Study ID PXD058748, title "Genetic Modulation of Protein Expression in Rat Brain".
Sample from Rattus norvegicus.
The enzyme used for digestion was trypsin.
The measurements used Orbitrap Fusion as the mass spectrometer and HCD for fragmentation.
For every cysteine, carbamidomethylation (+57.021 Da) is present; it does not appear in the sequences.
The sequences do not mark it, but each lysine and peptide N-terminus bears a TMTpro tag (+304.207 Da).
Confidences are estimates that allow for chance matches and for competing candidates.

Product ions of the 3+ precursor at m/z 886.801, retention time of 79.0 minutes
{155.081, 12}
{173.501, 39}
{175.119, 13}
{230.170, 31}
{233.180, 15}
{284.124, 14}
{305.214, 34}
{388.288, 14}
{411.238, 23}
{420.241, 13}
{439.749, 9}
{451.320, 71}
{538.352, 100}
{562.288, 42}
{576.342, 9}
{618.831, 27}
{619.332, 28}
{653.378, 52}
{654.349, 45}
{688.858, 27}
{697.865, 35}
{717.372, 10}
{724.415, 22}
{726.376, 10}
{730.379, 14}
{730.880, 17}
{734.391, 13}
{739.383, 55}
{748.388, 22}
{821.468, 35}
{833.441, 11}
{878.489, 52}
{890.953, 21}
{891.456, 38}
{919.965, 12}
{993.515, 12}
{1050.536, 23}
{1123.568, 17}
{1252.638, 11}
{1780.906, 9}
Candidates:
- DRPSFSEIASTLGDGPADSK: 0.99
Mods: only the fixed ones
Molecular formula: C102[13C]14H186N26[15N]4O40
Theoretical neutral mass: 2657.3794 Da
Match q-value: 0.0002
Annotated peaks:
y1+ 451.32
y2+ 538.35
y3+ 653.38
y4+ 724.42
y5+ 821.47
y5++ 411.24
y6+ 878.49
y6++ 439.75
y7+ 993.52
y8+ 1050.54
b1+ 420.24
b2+ 576.34
b7+ 1123.57
b7++ 562.29
b8++ 618.83
b9++ 654.35
b10++ 697.87
b11++ 748.39
b13++ 833.44
b14+ 1780.91
b14++ 890.95
b10-H2O++ 688.86
b11-H2O++ 739.38
int GP 155.08
int PAD 284.12
whole tag 305.21
b8++ iso1 619.33
b14++ iso1 891.46